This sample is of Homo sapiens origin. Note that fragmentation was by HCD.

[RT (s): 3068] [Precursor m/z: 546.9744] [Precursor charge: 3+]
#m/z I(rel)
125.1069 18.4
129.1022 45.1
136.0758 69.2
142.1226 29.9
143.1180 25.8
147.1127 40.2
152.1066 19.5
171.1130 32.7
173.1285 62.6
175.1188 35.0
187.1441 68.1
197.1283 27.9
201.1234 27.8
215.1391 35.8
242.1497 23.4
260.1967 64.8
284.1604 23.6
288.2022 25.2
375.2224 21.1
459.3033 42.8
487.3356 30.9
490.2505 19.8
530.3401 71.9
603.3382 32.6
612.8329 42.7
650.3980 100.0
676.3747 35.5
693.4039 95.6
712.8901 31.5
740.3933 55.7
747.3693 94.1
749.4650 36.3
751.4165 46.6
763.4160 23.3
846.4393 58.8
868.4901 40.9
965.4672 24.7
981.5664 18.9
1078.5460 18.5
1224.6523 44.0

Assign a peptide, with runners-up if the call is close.
LTSLGDAIKHLDDLK
Posterior probability: 99%

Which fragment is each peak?
147.1127 → y1 +K
260.1967 → y2 +L
375.2224 → y3 +D
490.2505 → y4 +D
603.3382 → y5 +L
740.3933 → y6 +H
868.4901 → y7 +K
981.5664 → y8 +I
1224.6523 → y11 +GDA
612.8329 → y11 2+
712.8901 → y13 2+ +SL
763.4160 → y14 2+ +T
215.1391 → b2 +LT
129.1022 → y1-H2O
197.1283 → b2-H2O
284.1604 → b3-H2O
187.1441 → a2